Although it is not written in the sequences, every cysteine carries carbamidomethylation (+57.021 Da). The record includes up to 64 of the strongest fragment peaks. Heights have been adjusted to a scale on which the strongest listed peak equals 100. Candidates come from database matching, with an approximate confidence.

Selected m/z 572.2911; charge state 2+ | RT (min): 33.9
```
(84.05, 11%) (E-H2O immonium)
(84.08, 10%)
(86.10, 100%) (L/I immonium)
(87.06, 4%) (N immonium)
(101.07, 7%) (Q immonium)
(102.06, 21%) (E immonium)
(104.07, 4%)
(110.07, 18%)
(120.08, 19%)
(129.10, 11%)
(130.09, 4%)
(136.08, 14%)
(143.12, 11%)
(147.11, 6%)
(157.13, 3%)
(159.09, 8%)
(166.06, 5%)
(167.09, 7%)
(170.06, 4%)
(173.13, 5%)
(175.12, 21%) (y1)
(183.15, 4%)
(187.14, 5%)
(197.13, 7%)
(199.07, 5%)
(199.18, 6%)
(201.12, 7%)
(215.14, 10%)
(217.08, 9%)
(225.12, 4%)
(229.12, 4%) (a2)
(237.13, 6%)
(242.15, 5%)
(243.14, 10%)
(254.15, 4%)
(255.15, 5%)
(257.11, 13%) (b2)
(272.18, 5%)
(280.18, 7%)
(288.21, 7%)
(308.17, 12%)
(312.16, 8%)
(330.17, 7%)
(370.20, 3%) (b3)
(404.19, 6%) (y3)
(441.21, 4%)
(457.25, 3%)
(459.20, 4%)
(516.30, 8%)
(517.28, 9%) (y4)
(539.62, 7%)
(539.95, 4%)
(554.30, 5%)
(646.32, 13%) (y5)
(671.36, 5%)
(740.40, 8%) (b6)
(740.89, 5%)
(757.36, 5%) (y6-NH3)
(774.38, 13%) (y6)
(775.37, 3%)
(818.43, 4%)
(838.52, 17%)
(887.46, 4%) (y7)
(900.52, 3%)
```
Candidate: [+27.9949]-VELQELNDR, good
Mods: formylation on the N-terminus
Theoretical neutral mass: 1142.5568 Da
Share of listed intensity explained: 42%
Precursor neutral mass: 1142.568 Da
Order not fixed by the main ion series: V1-E2, N7-D8

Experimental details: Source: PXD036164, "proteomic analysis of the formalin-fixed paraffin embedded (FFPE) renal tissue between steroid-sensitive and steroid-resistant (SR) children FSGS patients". Organism of origin: Homo sapiens. Sample conditions: material: kidney biopsy, formalin-fixed paraffin-embedded; clinical group: focal segmental glomerulosclerosis (children). Protein digestion was performed with trypsin. The spectra come from Q Exactive HF, and fragmentation was by HCD.